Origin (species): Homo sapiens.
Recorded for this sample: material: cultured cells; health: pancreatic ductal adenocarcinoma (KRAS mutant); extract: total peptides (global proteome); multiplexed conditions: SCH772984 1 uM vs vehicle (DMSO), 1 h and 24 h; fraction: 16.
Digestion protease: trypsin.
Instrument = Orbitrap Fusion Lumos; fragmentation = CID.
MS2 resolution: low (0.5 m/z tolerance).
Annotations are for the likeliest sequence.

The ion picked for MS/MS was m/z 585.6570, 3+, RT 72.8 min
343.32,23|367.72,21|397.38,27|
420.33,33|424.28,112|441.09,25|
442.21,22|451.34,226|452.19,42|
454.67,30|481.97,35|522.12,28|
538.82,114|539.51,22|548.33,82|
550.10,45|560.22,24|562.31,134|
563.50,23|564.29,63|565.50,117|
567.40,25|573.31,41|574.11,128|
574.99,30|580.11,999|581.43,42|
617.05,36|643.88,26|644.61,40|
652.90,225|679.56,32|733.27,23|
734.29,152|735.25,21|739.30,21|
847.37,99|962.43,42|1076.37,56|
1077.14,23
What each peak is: 451.34 -> y1, 679.56 -> y3, 397.38 -> y4²⁺, 454.67 -> y5²⁺, 420.33 -> b1, 548.33 -> b2, 734.29 -> b3, 847.37 -> b4, 424.28 -> b4²⁺, 962.43 -> b5, 1076.37 -> b6, 538.82 -> b6²⁺, 652.90 -> b8²⁺, 562.31 -> y2-H2O, 452.19 -> y1 M+1, 563.50 -> y2-H2O M+1, 735.25 -> b3 M+1
Candidates:
- (tmtpro)-N(deam)QWIDNVEK(tmtpro) (0.95)
PTMs: a TMTpro tag on the N-terminus, deamidation on N1 and a TMTpro tag on K9; Molecular formula: C66[13C]14H125N15[15N]4O24; Theoretical neutral mass: 1753.9496 Da; Precursor mass error: -0.2 ppm; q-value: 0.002; From protein: Vinculin (VCL, P18206); Organism: Homo sapiens; Neutral mass: 1753.949 Da